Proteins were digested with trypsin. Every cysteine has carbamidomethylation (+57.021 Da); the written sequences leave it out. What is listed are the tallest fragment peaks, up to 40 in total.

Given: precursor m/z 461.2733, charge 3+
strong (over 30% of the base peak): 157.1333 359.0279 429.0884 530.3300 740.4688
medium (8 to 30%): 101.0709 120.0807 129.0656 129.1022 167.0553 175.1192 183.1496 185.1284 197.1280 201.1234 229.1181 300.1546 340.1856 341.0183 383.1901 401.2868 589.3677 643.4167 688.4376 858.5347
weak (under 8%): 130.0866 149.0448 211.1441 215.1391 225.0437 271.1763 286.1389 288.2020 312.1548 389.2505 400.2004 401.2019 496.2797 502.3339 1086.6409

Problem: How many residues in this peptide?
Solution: Peptide length = 12 residues.

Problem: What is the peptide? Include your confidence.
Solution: IADLTQPLEIIR (0.98)

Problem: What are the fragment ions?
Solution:
ion	m/z
imm. Q	101.0709
a2	157.1333
y1	175.1192
b2	185.1284
y2-NH3	271.1763
y2	288.2020
b3	300.1546
internal PLE	340.1856
internal ADLT	401.2019
y3	401.2868
b5-H2O	496.2797
y4	530.3300
y5	643.4167
y6	740.4688